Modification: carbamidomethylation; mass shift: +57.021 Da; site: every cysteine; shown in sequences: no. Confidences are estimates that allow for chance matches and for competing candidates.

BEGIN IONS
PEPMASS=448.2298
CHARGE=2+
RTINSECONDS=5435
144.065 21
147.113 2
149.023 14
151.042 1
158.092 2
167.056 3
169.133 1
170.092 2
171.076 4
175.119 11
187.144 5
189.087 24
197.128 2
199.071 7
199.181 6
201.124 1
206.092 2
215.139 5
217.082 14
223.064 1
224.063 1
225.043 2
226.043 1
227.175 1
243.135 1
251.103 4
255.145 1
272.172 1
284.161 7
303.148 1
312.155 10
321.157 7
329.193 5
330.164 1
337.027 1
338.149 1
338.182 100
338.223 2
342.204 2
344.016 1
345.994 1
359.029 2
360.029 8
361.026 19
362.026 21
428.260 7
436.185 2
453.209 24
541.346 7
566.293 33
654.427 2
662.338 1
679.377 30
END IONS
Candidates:
- DTLLDYR [99%]
PTMs: none
Elemental formula: C39H62N10O14
Calculated mass: 894.4447 Da
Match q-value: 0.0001
Protein match: HemG protein (hemG, Q6MHT4)
Position in protein: 337-343
Taxon: Bdellovibrio bacteriovorus
Measured neutral mass: 894.445 Da
Ion assignments:
158.092: y1-NH3
175.119: y1
187.144: int(TL-CO)
189.087: a2
197.128: int(TL-H2O)
199.071: b2-H2O
199.181: int(LL-CO)
215.139: int(TL)
217.082: b2
227.175: int(LL)
312.155: b3-H2O
321.157: y2-NH3
330.164: b3
338.182: y2
342.204: int(LLD)
436.185: y3-NH3
453.209: y3
566.293: y4
679.377: y5

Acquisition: The sample: organism: Bdellovibrio bacteriovorus; material: cells; extract: whole cell extract; method: Q Exactive, HCD, 120 min gradient. The digest was prepared with trypsin. Spectra were acquired by HCD fragmentation.